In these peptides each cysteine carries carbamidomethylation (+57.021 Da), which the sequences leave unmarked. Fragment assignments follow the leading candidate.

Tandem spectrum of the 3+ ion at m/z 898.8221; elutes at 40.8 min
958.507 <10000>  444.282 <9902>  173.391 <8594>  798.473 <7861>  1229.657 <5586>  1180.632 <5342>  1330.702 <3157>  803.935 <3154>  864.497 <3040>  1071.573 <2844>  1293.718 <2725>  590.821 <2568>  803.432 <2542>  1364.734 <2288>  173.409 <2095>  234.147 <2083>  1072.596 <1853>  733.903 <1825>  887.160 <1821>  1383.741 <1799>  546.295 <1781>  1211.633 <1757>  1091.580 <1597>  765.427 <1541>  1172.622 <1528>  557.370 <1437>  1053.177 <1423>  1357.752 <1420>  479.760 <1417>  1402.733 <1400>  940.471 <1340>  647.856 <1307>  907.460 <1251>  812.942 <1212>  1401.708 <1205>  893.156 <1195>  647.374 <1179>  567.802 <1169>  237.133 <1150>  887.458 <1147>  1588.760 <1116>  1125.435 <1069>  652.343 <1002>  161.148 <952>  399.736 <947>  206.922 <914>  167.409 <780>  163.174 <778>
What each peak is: 234.147: y2 | 444.282: y4 | 557.370: y5 | 798.473: y8 | 399.736: y8^2 | 958.507: y9 | 479.760: y9^2 | 1071.573: y10 | 1172.622: y11 | 1229.657: y12 | 1330.702: y13 | 237.133: b2 | 652.343: b6 | 765.427: b7 | 864.497: b8 | 1180.632: b12 | 590.821: b12^2 | 1293.718: b13 | 647.374: b13^2 | 1364.734: b14 | 1211.633: y12-18 | 1383.741: y14-18 | 907.460: y19-17^2 | 1091.580: b11-18 | 546.295: b11-18^2 | 803.432: b17-18^2 | 803.935: b17-17^2 | 940.471: b19-17^2 | 893.156: precursor-17^3
Candidate peptides: {"VHSLSQLVSSAALATGTICPGSIPLSK": "high, 99%"}
PTMs: only the fixed ones
Calculated mass: 2693.4422 Da
Source protein: Uncharacterized protein (FEAC_25880, A0A0D8FQY1)
Position in protein: 185-211
Species: Ferrimicrobium acidiphilum
Order taken from the database: V1-H2, S3-Q6, S9-A12, P20-S22, P24-L25, S26-K27

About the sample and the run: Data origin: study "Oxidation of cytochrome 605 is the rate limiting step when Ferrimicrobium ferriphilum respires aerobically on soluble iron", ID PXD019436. Source organism: Ferrimicrobium acidiphilum DSM 19497. The peptides result from digestion with trypsin. Spectra were recorded on Orbitrap Fusion using HCD fragmentation.